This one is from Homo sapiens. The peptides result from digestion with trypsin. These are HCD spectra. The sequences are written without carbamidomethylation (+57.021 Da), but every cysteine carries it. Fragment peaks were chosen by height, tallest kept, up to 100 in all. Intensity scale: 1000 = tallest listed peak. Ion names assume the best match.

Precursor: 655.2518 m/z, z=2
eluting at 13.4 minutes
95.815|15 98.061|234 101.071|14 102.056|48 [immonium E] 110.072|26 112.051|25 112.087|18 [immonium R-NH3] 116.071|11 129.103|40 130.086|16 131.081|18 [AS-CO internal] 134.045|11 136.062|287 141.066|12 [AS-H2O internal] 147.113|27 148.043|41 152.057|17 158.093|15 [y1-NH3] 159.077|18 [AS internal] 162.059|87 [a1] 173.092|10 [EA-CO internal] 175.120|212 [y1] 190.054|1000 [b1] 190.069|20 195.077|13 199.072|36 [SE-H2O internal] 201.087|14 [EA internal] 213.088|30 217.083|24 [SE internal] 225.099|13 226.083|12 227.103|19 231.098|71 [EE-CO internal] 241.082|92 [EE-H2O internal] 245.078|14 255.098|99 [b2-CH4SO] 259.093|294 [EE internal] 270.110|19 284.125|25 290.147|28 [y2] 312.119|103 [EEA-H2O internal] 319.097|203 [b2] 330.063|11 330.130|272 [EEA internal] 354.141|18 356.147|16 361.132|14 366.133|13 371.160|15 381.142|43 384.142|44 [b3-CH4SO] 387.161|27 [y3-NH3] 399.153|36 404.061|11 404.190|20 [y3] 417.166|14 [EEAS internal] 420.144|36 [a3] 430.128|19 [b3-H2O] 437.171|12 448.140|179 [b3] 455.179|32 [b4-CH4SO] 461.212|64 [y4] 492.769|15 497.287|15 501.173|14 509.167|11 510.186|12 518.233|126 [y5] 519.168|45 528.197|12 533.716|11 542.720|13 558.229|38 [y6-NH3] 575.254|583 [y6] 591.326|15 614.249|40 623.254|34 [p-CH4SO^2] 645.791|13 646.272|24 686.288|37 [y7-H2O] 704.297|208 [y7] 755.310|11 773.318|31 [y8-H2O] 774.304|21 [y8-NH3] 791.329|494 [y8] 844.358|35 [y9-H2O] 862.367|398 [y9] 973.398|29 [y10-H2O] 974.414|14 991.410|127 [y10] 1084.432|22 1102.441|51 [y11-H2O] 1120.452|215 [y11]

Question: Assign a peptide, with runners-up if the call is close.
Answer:
* (ac)-M(ox)EEASEGGGNDR (0.99)

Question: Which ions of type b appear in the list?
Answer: b1, b2 and b3.

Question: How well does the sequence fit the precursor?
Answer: Calc. m/z 655.2517, error +0.2 ppm.

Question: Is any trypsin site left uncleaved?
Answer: There are none.

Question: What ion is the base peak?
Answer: m/z 190.054 is b1: the first residue (M), charge 1+.